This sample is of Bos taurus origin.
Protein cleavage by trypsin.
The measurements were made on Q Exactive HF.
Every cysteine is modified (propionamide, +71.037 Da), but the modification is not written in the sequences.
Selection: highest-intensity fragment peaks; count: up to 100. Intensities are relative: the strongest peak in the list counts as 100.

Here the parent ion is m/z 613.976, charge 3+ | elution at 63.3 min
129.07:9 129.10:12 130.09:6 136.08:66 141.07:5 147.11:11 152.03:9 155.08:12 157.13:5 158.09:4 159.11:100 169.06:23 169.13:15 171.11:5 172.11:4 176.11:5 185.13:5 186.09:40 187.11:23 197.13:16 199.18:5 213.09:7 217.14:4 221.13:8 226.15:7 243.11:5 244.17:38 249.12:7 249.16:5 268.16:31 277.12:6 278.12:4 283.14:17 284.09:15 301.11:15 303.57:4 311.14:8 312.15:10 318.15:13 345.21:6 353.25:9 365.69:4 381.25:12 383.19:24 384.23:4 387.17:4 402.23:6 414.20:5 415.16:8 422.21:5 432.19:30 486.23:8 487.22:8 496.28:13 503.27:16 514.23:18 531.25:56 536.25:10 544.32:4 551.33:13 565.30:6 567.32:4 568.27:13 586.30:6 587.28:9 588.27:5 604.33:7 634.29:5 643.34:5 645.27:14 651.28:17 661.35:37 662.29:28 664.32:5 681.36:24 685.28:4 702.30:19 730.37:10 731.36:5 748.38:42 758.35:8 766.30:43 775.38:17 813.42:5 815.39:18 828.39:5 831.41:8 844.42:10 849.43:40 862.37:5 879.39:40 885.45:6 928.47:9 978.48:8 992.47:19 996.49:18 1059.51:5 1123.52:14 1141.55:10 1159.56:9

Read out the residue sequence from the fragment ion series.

Precursor m/z 613.976 at 3+ works out to 1838.906 Da neutral mass.

y ions, from the C-terminus, starting at water plus a proton (19.018):
y1 147.11: +128.09 = K
y2 244.17: +97.06 = P
y3 345.21: +101.04 = T
y4 402.23: +57.02 = G
y6 604.33: +202.10 = a gap consistent with T + T
y7 661.35: +57.02 = G
y8 748.38: +87.03 = S
y9 849.43: +101.05 = T
y10 996.49: +147.06 = F
y11 1159.56: +163.07 = Y
Subtract the last y ion from the whole peptide (MH+): 680.35 = a stretch that the mass alone does not identify

b ladder as read from the N-terminus, with a proton (1.007) as the base:
b2 186.09: +185.08 = a gap that could be A + N, or G + Q
b3 301.11: +115.02 = D
b? 568.27: +267.16 = a stretch that the mass alone does not identify
b? 681.36: +113.09 = L/I
b? 844.42: +163.06 = Y

Combined: [185.08 Da]D[267.16 Da]LYFTSG[202.10 Da]GTPK. These steps give only the mass of each gap. Each L may be isoleucine.

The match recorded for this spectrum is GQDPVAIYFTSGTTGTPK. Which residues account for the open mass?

The gap of 185.08 is GQ, calculated 185.080.
The gap of 267.16 is PVA, calculated 267.158.
The gap of 202.10 is TT, calculated 202.095.
Total: 1838.905 Da calculated, 1838.906 Da from the precursor.

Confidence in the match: confident, 99%
Labelled peaks: 129.10 (y1-H2O), 130.09 (y1-NH3), 136.08 (imm Y), 147.11 (y1), 158.09 (a2), 169.06 (b2-NH3), 186.09 (b2), 226.15 (y2-H2O), 244.17 (y2), 268.16 (internal-PVA), 284.09 (b3-NH3), 301.11 (b3), 312.15 (internal-DPV), 345.21 (y3), 365.69 (y8-H2O^2), 381.25 (internal-PVAI), 383.19 (internal-DPVA), 384.23 (y4-H2O), 402.23 (y4), 544.32 (internal-PVAIY), 568.27 (b6), 604.33 (y6), 643.34 (y7-H2O), 661.35 (y7), 664.32 (b7-NH3), 681.36 (b7), 730.37 (y8-H2O), 731.36 (y8-NH3), 748.38 (y8), 844.42 (b8), 849.43 (y9), 978.48 (y10-H2O), 996.49 (y10), 1141.55 (y11-H2O), 1159.56 (y11)